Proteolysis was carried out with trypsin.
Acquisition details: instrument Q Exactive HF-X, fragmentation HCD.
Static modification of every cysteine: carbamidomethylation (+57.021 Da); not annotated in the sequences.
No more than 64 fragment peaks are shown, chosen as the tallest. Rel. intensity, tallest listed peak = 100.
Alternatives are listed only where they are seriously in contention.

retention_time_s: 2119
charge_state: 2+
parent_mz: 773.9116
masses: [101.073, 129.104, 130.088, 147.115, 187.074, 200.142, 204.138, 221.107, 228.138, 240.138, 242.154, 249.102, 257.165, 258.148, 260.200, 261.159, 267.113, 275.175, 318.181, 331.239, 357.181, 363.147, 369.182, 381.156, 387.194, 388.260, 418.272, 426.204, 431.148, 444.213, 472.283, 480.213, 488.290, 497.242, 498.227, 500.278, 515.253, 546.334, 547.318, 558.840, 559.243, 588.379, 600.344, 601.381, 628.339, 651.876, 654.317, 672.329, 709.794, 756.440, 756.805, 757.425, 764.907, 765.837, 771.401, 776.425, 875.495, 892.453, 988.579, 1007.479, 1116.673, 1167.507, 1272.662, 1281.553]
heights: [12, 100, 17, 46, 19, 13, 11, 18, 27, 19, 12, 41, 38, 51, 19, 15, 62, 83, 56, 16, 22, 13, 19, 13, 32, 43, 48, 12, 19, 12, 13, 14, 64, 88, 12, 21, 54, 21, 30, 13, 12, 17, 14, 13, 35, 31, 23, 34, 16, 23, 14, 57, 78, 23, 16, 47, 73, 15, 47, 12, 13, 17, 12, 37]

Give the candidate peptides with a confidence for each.
1. EDGEKIVTESALQK | 0.99

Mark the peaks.
m/z 101.073: imm. Q
m/z 129.104: y1-H2O
m/z 130.088: y1-NH3
m/z 147.115: y1
m/z 257.165: y2-H2O
m/z 258.148: y2-NH3
m/z 275.175: y2
m/z 388.260: y3
m/z 431.148: b4
m/z 546.334: y5
m/z 558.840: y10(2+)
m/z 559.243: b5
m/z 651.876: y12(2+)
m/z 654.317: b6-H2O
m/z 672.329: b6
m/z 764.907: parent-H2O(2+)
m/z 771.401: b7
m/z 776.425: y7
m/z 875.495: y8
m/z 988.579: y9
m/z 1116.673: y10